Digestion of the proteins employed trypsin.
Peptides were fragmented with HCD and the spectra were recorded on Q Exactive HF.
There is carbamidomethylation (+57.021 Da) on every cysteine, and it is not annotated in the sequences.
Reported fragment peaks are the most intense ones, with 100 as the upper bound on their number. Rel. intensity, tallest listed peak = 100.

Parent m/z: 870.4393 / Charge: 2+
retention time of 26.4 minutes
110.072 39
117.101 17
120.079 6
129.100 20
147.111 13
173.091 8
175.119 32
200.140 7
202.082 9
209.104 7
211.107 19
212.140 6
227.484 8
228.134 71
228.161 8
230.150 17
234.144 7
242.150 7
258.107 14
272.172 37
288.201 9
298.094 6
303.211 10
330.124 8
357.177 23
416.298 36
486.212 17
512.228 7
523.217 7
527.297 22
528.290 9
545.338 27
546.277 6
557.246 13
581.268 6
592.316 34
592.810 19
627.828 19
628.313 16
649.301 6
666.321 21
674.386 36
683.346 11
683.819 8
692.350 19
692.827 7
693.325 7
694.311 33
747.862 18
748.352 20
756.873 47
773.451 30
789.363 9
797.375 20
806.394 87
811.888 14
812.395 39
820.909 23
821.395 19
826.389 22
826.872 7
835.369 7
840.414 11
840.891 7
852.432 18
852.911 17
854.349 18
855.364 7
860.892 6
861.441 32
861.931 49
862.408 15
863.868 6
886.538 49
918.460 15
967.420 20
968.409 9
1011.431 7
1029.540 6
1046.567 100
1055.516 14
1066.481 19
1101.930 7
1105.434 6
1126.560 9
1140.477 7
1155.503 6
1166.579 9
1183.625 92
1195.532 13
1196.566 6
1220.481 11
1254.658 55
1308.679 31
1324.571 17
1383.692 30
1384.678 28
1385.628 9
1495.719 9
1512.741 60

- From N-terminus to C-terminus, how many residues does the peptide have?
  Peptide length = 14 residues.

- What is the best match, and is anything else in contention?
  {"VQEEAHCLVEELRK": "99%"}

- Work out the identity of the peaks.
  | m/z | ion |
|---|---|
| 147.111 | y1 |
| 303.211 | y2 |
| 416.298 | y3 |
| 545.338 | y4 |
| 674.386 | y5 |
| 773.451 | y6 |
| 886.538 | y7 |
| 1046.567 | y8 |
| 1183.625 | y9 |
| 592.316 | y9++ |
| 1254.658 | y10 |
| 627.828 | y10++ |
| 1383.692 | y11 |
| 692.350 | y11++ |
| 1512.741 | y12 |
| 756.873 | y12++ |
| 820.909 | y13++ |
| 228.134 | b2 |
| 357.177 | b3 |
| 486.212 | b4 |
| 557.246 | b5 |
| 694.311 | b6 |
| 854.349 | b7 |
| 967.420 | b8 |
| 1066.481 | b9 |
| 1195.532 | b10 |
| 1324.571 | b11 |
| 797.375 | b13++ |
| 129.100 | y1-H2O |
| 1029.540 | y8-NH3 |
| 1166.579 | y9-NH3 |
| 683.346 | y11-H2O++ |
| 1495.719 | y12-NH3 |
| 747.862 | y12-H2O++ |
| 748.352 | y12-NH3++ |
| 811.888 | y13-H2O++ |
| 812.395 | y13-NH3++ |
| 211.107 | b2-NH3 |
| 200.140 | a2 |
| 666.321 | a6 |
| 861.441 | precursor-H2O++ |
| 861.931 | precursor-NH3++ |
| 209.104 | internal-AH |
| 258.107 | internal-QE |
| 298.094 | internal-HC |
| 110.072 | Imm-H |